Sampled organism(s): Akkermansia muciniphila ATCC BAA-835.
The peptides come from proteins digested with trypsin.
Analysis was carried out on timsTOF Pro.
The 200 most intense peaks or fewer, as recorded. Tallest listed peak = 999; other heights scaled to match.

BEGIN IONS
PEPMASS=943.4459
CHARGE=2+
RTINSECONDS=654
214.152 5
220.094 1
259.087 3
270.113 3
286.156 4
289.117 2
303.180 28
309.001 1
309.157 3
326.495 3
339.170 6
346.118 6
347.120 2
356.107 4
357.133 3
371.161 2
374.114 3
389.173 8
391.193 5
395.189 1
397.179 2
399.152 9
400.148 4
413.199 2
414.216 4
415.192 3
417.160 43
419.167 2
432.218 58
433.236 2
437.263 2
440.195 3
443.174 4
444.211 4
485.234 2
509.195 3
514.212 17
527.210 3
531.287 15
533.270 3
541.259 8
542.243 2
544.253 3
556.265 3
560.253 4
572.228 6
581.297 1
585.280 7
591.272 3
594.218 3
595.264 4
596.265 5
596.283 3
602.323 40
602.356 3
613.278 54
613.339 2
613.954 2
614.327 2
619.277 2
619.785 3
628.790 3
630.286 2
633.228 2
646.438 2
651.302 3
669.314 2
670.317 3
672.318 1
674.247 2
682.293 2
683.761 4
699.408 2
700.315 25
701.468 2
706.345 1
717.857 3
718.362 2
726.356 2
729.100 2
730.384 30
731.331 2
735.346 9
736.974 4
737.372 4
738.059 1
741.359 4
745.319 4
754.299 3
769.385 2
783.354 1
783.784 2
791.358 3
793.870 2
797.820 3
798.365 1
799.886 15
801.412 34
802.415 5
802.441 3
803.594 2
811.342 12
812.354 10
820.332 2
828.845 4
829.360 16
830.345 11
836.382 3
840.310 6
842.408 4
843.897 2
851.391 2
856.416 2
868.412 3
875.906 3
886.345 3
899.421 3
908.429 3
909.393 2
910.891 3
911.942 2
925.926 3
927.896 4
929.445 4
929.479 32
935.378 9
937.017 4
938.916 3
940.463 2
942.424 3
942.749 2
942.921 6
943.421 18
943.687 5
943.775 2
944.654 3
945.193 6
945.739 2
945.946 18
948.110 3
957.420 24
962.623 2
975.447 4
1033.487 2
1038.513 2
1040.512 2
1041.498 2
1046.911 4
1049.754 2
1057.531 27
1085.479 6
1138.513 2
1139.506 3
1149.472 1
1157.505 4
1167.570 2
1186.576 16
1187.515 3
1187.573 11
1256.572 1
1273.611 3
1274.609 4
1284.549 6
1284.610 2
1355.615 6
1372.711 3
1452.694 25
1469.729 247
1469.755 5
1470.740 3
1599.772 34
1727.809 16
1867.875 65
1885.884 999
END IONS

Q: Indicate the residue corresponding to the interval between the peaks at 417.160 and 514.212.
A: The two peaks differ by 97.052; this matches proline (P), residue mass 97.053.

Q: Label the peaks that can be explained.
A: 303.180 y3+ | 432.218 y4+ | 531.287 y5+ | 602.323 y6+ | 730.384 y7+ | 801.412 y8+ | 929.479 y9+ | 1057.531 y10+ | 1186.576 y11+ | 1273.611 y12+ | 1469.729 y14+ | 799.886 y15++ | 1727.809 y16+ | 417.160 b4+ | 514.212 b5+ | 613.278 b6+ | 700.315 b7+ | 829.360 b8+ | 957.420 b9+ | 1085.479 b10+ | 1284.549 b12+ | 1355.615 b13+ | 414.216 y4-H2O+ | 415.192 y4-NH3+ | 1040.512 y10-NH3+ | 585.280 y11-NH3++ | 1256.572 y12-NH3+ | 628.790 y12-NH3++ | 1452.694 y14-NH3+ | 726.356 y14-H2O++ | 899.421 y17-NH3++ | 399.152 b4-H2O+ | 595.264 b6-H2O+ | 682.293 b7-H2O+ | 811.342 b8-H2O+ | 1138.513 b11-H2O+ | 672.318 a7+ | 1885.884 precursor+ | 413.199 internal-EPVS | 443.174 internal-SEEP | 444.211 internal-VSEQ | 541.259 internal-PVSEQ | 669.314 internal-PVSEQQ | 802.415 y8+ isotope | 1187.573 y11+ isotope | 1274.609 y12+ isotope | 1470.740 y14+ isotope

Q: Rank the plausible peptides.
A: ASEEPVSEQQAQAVEGAR, probability 99%

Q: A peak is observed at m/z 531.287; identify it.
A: Peak m/z 531.287 -> y5+: the last 5 residues (VEGAR), charge 1+.

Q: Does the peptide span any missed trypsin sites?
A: No, none.

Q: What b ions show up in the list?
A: b4, b5, b6, b7, b8, b9, b10, b12 and b13.

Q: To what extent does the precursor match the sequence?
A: That is an error of -2.2 ppm, since the calculated m/z is 943.4480.